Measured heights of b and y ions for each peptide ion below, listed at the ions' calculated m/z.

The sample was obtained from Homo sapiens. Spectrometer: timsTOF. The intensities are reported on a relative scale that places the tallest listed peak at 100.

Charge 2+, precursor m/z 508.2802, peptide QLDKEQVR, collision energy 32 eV
274.187 30 y2
357.177 23 b3
402.246 48 y3
485.272 13 b4
531.289 100 y4
614.314 16 b5
659.383 39 y5
774.410 54 y6
841.441 12 b7
887.495 14 y7

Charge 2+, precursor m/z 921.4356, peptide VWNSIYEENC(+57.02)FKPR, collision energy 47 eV
487.230 50 b4
547.335 69 y4
707.366 43 y5
821.409 72 y6
950.451 29 y7
1079.494 17 y8
1242.557 43 y9
1355.641 34 y10
1442.673 76 y11
1556.716 100 y12

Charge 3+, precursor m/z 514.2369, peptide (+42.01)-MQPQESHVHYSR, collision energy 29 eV
399.704 48 y6^2
425.214 100 y3
443.220 41 y7^2
558.748 79 b9^2
562.273 40 y4
571.771 50 y9^2
620.297 68 y10^2
661.342 28 y5
798.401 35 y6
885.433 39 y7
1014.475 12 y8
1116.489 23 b9

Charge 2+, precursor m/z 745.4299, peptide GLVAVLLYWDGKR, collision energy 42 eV
341.218 85 b4
360.235 53 y3
440.287 42 b5
553.371 59 b6
661.342 100 y5
824.405 83 y6
937.489 57 y7
1050.573 72 y8
1149.641 20 y9
1220.679 56 y10

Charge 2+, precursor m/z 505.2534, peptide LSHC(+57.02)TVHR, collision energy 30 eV
201.123 50 b2
338.182 27 b3
411.246 63 y3
498.213 23 b4
512.294 54 y4
599.261 51 b5
672.325 100 y5
698.329 43 b6
809.384 48 y6
896.416 43 y7

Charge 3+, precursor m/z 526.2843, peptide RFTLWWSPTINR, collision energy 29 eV
402.246 64 y3
503.294 32 y4
518.309 52 b4
600.346 67 y5
687.378 52 y6
704.388 100 b5
890.467 58 b6
977.499 12 b7

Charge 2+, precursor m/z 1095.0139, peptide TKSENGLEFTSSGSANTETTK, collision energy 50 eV
317.182 100 b3
446.225 74 b4
560.267 66 b5
693.341 26 y6
859.416 50 b8
1082.496 45 y11
1194.564 24 b11

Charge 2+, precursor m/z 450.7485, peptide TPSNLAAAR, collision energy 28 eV
317.193 59 y3
388.230 57 y4
501.314 41 y5
615.357 73 y6
655.341 6 b7
702.389 100 y7
726.378 32 b8
799.442 38 y8

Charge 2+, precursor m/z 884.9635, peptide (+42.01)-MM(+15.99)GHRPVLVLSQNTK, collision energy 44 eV
362.203 72 y3
490.262 39 y4
577.294 38 y5
671.275 69 b5
690.378 35 y6
768.328 42 b6
867.396 100 b7
902.531 53 y8